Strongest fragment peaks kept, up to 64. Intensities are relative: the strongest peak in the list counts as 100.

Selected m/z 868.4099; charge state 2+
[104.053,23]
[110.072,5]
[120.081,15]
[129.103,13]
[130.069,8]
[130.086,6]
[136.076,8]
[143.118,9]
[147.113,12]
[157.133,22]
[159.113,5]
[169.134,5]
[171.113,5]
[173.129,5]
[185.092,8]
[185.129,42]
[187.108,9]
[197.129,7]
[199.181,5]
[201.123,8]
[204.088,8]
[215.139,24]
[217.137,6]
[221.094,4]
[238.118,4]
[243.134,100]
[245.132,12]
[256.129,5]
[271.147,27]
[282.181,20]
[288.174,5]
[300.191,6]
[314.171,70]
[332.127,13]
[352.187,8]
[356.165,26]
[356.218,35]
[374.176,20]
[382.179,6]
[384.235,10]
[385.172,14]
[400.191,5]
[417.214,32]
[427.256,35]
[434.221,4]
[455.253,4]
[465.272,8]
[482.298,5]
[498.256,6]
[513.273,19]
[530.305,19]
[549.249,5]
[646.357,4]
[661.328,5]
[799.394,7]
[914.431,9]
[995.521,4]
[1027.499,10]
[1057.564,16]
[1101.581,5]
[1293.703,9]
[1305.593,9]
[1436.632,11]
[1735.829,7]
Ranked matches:
- VSIMDYLDHIDESAK, very strong, 99%
Mods: none | Precursor error: -4.7 ppm | Backbone bonds with an ion: 9 of 14 | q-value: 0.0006 | Organism: Bacillus subtilis | Observed mass: 1734.805 Da | Order taken from the database: V1-S2, D5-Y6, H9-I10, E12-A14
Peak labels: 104.053 (imm. M); 110.072 (imm. H); 129.103 (y_1-H2O); 130.086 (y_1-NH3); 136.076 (imm. Y); 147.113 (y_1); 159.113 (a_2); 187.108 (b_2); 201.123 (y_2-NH3); 282.181 (b_3-H2O); 300.191 (b_3); 434.221 (y_4); 549.249 (y_5); 799.394 (y_7); 914.431 (y_8); 1027.499 (y_9); 1305.593 (y_11); 1436.632 (y_12); 1735.829 (precursor)

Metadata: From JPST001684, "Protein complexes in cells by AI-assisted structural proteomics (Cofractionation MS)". organism=Bacillus subtilis subsp. subtilis str. 168. Sample conditions: strain: 168. Enzymatic digestion was performed using trypsin. Acquired on Q Exactive.